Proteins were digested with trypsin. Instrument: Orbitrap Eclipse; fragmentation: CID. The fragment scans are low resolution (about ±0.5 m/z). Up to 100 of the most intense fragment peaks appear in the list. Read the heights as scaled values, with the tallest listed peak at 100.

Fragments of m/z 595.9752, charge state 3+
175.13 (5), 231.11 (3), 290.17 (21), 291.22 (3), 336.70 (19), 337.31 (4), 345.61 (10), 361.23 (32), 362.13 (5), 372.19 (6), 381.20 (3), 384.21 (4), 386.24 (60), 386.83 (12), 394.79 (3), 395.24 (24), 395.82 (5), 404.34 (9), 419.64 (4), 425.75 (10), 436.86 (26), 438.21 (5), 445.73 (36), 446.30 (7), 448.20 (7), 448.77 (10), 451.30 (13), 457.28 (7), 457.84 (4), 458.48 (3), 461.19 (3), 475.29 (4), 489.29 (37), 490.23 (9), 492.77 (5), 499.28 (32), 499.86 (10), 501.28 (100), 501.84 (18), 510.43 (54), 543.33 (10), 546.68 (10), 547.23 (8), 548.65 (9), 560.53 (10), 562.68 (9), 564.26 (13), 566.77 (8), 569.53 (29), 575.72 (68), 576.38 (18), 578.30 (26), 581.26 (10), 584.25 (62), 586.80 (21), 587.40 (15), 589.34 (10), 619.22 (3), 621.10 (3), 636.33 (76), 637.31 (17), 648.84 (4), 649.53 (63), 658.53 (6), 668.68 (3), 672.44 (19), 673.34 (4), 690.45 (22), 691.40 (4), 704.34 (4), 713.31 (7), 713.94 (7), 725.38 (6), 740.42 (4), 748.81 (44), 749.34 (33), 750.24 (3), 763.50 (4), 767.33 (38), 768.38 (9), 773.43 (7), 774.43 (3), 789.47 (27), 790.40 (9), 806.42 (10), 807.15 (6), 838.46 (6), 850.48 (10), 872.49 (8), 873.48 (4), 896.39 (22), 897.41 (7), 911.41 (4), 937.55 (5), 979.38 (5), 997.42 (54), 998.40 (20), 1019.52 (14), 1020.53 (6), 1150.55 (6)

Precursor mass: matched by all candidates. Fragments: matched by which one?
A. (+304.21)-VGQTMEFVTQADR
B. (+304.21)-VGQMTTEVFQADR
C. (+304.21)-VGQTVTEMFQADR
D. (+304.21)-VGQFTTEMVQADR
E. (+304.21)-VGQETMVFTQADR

C. Count of matched b and y ions: 11 for A, 10 for B, 19 for C, 9 for D and 8 for E.

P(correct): 0.99
Peak assignments:
| m/z | ion |
|---|---|
| 175.13 | y1+ |
| 290.17 | y2+ |
| 361.23 | y3+ |
| 362.13 | y3+ iso1 |
| 384.21 | y6++ |
| 404.34 | b1+ |
| 436.86 | b6-H2O++ |
| 445.73 | b6++ |
| 448.77 | y7++ |
| 489.29 | y4+ |
| 490.23 | y4+ iso1 |
| 499.28 | y8++ |
| 501.28 | b7-H2O++ |
| 510.43 | b7++ |
| 548.65 | y9++ |
| 575.72 | b8++ |
| 589.34 | b3+ |
| 636.33 | y5+ |
| 637.31 | y5+ iso1 |
| 649.53 | b9++ |
| 672.44 | b4-H2O+ |
| 673.34 | b4-H2O+ iso1 |
| 690.45 | b4+ |
| 691.40 | b4+ iso1 |
| 748.81 | b11++ |
| 767.33 | y6+ |
| 768.38 | y6+ iso1 |
| 789.47 | b5+ |
| 790.40 | b5+ iso1 |
| 806.42 | b12++ |
| 872.49 | b6-H2O+ |
| 896.39 | y7+ |
| 897.41 | y7+ iso1 |
| 997.42 | y8+ |
| 998.40 | y8+ iso1 |
| 1019.52 | b7+ |
| 1020.53 | b7+ iso1 |
| 1150.55 | b8+ |